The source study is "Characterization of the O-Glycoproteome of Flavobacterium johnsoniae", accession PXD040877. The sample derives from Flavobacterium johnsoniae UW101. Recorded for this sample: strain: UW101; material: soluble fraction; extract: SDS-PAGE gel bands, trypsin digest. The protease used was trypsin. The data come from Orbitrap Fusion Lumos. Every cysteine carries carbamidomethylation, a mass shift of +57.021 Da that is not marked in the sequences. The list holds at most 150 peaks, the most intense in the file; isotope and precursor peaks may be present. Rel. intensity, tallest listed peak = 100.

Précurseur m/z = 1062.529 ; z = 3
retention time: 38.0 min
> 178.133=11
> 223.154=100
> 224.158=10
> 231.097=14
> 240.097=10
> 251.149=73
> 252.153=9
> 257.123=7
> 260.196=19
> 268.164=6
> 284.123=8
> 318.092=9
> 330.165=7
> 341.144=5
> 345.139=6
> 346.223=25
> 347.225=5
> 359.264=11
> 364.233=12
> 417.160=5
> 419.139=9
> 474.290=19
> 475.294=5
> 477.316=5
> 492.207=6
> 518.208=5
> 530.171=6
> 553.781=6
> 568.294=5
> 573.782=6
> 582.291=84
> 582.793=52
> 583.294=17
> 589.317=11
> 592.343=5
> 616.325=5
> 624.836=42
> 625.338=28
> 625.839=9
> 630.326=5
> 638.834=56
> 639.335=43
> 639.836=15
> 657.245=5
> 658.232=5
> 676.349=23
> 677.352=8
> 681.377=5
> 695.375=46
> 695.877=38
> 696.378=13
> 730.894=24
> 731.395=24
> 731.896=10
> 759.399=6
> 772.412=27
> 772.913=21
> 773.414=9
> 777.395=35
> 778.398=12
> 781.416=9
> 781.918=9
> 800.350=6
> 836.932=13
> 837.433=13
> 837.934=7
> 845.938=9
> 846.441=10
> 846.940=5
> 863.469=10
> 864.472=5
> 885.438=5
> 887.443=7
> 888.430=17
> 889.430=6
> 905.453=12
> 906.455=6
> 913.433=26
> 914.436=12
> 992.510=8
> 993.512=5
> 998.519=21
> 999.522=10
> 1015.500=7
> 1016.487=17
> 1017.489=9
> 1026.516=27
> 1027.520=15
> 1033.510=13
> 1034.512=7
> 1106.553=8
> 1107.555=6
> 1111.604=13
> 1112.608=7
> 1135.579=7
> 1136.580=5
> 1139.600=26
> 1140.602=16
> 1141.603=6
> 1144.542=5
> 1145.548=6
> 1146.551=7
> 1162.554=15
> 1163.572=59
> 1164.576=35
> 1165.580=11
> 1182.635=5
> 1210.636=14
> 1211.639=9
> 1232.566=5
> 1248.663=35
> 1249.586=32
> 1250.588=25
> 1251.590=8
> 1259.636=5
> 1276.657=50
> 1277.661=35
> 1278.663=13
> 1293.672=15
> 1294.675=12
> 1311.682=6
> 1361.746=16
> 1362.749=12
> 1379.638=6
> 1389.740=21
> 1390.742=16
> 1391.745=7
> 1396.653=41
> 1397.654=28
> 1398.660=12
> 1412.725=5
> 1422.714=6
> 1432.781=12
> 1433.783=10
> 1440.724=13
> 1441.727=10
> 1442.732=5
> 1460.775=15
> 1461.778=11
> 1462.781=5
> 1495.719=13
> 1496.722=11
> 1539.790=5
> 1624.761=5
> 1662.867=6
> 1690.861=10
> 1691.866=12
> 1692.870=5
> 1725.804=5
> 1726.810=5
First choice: HILIDRDENGILATEVFSEQQTSDDVLK
How sure: 0.99
Calculated monoisotopic mass: 3184.5888 Da
Explained intensity: 80%
Cleavages seen: 24 of 27
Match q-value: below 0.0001
Protein match: Orn/DAP/Arg decarboxylase 2 (Fjoh_2811, A5FG36)
Protein positions: 432-459
Observed mass: 3184.565 Da
Fragment annotation: a2 = 223.154, a2 isotope = 224.158, int(TE) = 231.097, b2 = 251.149, b2 isotope = 252.153, int(QQ) = 257.123, y2 = 260.196, int(SDD) = 318.092, y6-NH3++ = 330.165, int(SEQ) = 345.139, b3-H2O = 346.223, b3-H2O isotope = 347.225, y3 = 359.264, b3 = 364.233, int(SDDV) = 417.160, int(TSDD) = 419.139, y4 = 474.290, y4 isotope = 475.294, b4 = 477.316, int(FSEQ) = 492.207, b9++ = 553.781, b10-NH3++ = 573.782, b10++ = 582.291, b10++ isotope = 582.793, b10++ 2nd isotope = 583.294, y5 = 589.317, b5 = 592.343, b11-NH3++ = 630.326, b11++ = 638.834, b11++ isotope = 639.335, b11++ 2nd isotope = 639.836, y6 = 676.349, y6 isotope = 677.352, b12++ = 695.375, b12++ isotope = 695.877, b12++ 2nd isotope = 696.378, b13++ = 730.894, b13++ isotope = 731.395, b13++ 2nd isotope = 731.896, b14-H2O++ = 772.412, b14-H2O++ isotope = 772.913, b14-H2O++ 2nd isotope = 773.414, y7 = 777.395, y7 isotope = 778.398, b14++ = 781.416, b14++ isotope = 781.918, b15-H2O++ = 836.932, b15-H2O++ isotope = 837.433, b15-H2O++ 2nd isotope = 837.934, b15++ = 845.938, b7-NH3 = 846.441, b7 = 863.469, b7 isotope = 864.472, y8-H2O = 887.443, y8-NH3 = 888.430, y8-NH3 isotope = 889.430, y8 = 905.453, y8 isotope = 906.455, b8 = 992.510, b8 isotope = 993.512, y9-H2O = 1015.500, y9-NH3 = 1016.487, y9-NH3 isotope = 1017.489, y9 = 1033.510, y9 isotope = 1034.512, b9 = 1106.553, b9 isotope = 1107.555, a10 = 1135.579, a10 isotope = 1136.580, y10-H2O = 1144.542, y10-H2O isotope = 1145.548, b10-NH3 = 1146.551, y10 = 1162.554, b10 = 1163.572, b10 isotope = 1164.576, b10 2nd isotope = 1165.580, y11-NH3 = 1232.566, a11 = 1248.663, y11 = 1249.586, y11 isotope = 1250.588, y11 2nd isotope = 1251.590, b11-NH3 = 1259.636, b11 = 1276.657, b11 isotope = 1277.661, b11 2nd isotope = 1278.663, a12 = 1361.746, a12 isotope = 1362.749, y12-NH3 = 1379.638, b12 = 1389.740, b12 isotope = 1390.742, b12 2nd isotope = 1391.745, y12 = 1396.653, y12 isotope = 1397.654, y12 2nd isotope = 1398.660, a13 = 1432.781, a13 isotope = 1433.783, b13 = 1460.775, b13 isotope = 1461.778, b13 2nd isotope = 1462.781, y13 = 1495.719, y13 isotope = 1496.722, y14 = 1624.761, a15 = 1662.867, b15 = 1690.861, b15 isotope = 1691.866, b15 2nd isotope = 1692.870, y15 = 1725.804, y15 isotope = 1726.810